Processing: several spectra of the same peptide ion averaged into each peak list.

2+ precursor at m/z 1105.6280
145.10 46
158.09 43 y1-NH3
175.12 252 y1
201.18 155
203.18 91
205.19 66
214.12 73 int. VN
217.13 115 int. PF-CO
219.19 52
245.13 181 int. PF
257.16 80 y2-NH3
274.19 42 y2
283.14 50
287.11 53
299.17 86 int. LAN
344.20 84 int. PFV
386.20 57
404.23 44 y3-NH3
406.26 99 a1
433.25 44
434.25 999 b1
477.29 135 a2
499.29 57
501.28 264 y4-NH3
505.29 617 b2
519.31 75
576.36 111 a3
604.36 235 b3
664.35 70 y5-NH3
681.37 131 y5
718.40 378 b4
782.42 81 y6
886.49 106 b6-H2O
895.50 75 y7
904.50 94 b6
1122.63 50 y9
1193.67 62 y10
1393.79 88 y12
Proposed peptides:
1) (itraq8)-EAVNVSLANLLTYPFVR (confident, 99%)
Modified residues: an iTRAQ 8-plex tag on the N-terminus
Explained intensity: 86%
Bonds covered: 13 of 16
Order not fixed by the main ion series: N9-L10, Y13-F15

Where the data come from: Organism: Arabidopsis thaliana. Fragmented using HCD.